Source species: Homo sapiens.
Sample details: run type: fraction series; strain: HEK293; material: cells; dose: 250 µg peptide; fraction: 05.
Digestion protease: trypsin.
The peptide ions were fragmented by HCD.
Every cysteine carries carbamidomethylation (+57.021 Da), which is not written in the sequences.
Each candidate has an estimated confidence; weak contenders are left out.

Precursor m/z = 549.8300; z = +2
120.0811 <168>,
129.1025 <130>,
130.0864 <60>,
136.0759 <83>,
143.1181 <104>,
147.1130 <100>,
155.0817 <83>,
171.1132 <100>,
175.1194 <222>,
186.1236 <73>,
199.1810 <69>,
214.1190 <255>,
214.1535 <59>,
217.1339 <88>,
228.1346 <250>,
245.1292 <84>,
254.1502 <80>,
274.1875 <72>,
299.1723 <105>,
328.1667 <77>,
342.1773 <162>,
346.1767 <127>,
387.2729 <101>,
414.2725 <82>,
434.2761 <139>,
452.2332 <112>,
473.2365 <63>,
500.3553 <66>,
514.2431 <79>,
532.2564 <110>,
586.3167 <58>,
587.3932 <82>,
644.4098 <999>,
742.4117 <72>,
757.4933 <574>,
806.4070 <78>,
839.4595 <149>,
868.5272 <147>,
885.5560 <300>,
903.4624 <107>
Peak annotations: 175.1194 y1 +R | 274.1875 y2 +V | 387.2729 y3 +L | 500.3553 y4 +L | 587.3932 y5 +S | 644.4098 y6 +G | 757.4933 y7 +L | 885.5560 y8 +Q | 214.1190 b2 +[+43.0058]-AV | 342.1773 b3 +Q | 868.5272 y8-NH3 | 434.2761 y8-H2O 2+ | 186.1236 a2 | 143.1181 LG-CO internal | 171.1132 LG internal | 228.1346 VQ internal | 299.1723 QLG internal
Top hit: [+43.0058]-AVQLGSLLVR (90%)
Modifications: carbamylation on the N-terminus; Molecular formula: C48H87N15O14; Calculated monoisotopic mass: 1097.6557 Da; Precursor error: -9.3 ppm; Share of listed intensity explained: 64%; From protein: Constitutive coactivator of peroxisome proliferator-activated receptor gamma (FAM120B, Q96EK7); Measured neutral mass: 1097.645 Da